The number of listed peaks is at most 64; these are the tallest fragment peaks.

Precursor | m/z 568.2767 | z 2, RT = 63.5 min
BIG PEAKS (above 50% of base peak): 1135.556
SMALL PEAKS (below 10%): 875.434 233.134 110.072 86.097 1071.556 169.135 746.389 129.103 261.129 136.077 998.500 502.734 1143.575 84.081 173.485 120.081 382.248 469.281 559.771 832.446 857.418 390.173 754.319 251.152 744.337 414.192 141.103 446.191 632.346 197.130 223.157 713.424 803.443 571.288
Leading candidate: M[Oxidation]LENYSHLI
Posterior probability: 50%
Runners-up: M[Oxidation]LENYSHLL - 50%
Mass alone cannot separate the I and L versions.
Observed mass: 1134.539 Da
Labelled peaks for the first candidate:
86.10: immonium L/I
110.07: immonium H
136.08: immonium Y
197.13: b2-64
233.13: a2
261.13: b2
382.25: y3
390.17: b3
446.19: b7^2
469.28: y4
502.73: b8^2
559.77: precursor-17^2
632.35: y5
746.39: y6
754.32: b6
857.42: y7-18
875.43: y7
1135.56: precursor

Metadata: The biological material was derived from Homo sapiens. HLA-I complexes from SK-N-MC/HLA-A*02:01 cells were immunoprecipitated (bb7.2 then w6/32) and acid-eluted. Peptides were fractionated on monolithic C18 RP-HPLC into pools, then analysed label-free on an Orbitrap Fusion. Experimental condition: run type: fraction series; strain: SK-N-MC expressing HLA-A*02:01; material: cells; health: Ewing sarcoma; treatment: untreated; extract: HLA class I peptides (bb7.2 immunoprecipitation); fraction: 5. Proteolytic digestion was not part of the sample preparation. The mass spectrometer used for acquisition was Orbitrap Fusion.